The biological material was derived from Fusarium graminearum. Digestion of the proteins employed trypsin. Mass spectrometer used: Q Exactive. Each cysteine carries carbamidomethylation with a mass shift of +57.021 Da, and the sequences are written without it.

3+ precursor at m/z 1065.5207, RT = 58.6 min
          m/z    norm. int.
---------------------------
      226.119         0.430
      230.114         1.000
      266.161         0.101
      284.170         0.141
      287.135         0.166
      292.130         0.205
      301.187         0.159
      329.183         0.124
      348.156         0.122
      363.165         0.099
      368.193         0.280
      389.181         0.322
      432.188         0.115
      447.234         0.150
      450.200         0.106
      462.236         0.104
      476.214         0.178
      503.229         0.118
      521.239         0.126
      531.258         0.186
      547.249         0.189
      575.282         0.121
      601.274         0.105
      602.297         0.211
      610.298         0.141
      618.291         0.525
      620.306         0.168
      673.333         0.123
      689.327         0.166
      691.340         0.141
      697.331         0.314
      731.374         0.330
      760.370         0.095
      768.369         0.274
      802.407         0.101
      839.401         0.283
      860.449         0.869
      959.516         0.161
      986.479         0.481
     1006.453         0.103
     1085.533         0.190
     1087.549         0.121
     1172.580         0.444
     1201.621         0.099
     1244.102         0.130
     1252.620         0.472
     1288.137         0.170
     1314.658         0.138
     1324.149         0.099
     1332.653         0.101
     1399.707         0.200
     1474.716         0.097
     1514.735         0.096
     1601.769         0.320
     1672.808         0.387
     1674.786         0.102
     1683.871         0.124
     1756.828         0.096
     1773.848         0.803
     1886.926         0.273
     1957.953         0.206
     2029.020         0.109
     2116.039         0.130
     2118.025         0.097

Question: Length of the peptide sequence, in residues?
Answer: 31 residues.

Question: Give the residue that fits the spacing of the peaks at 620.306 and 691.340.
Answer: The gap amounts to 71.034; the matching residue is alanine (A) at residue mass 71.037.

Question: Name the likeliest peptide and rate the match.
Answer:
- SAAVGYAAPQYSAAITASDNLSVFAASYYHK [99%]

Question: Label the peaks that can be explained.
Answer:
- 226.119: internal-PQ
- 230.114: b3
- 266.161: y2-H2O
- 284.170: y2
- 292.130: internal-QY
- 301.187: a4
- 329.183: b4
- 363.165: internal-GYAA
- 368.193: b5-H2O
- 389.181: internal-PQY
- 447.234: y3
- 450.200: internal-QYSA
- 476.214: internal-PQYS
- 531.258: b6-H2O
- 547.249: internal-PQYSA
- 602.297: b7-H2O
- 610.298: y4
- 618.291: internal-PQYSAA
- 620.306: b7
- 673.333: b8-H2O
- 691.340: b8
- 697.331: y5
- 768.369: y6
- 839.401: y7
- 986.479: y8
- 1085.533: y9
- 1172.580: y10
- 1244.102: y23-NH3++
- 1252.620: y23++
- 1288.137: y24++
- 1314.658: y25-H2O++
- 1399.707: y12
- 1474.716: y28-NH3++
- 1514.735: y13
- 1601.769: y14
- 1672.808: y15
- 1756.828: y16-NH3
- 1773.848: y16
- 1886.926: y17
- 1957.953: y18
- 2029.020: y19
- 2116.039: y20

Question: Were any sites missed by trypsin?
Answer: Missed cleavages: none.

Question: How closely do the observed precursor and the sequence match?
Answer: The m/z calculates to 1065.5192, so the error is +1.4 ppm.

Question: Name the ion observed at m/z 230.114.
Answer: Ion b3 is the peak at m/z 230.114: the first 3 residues (SAA), charge 1+.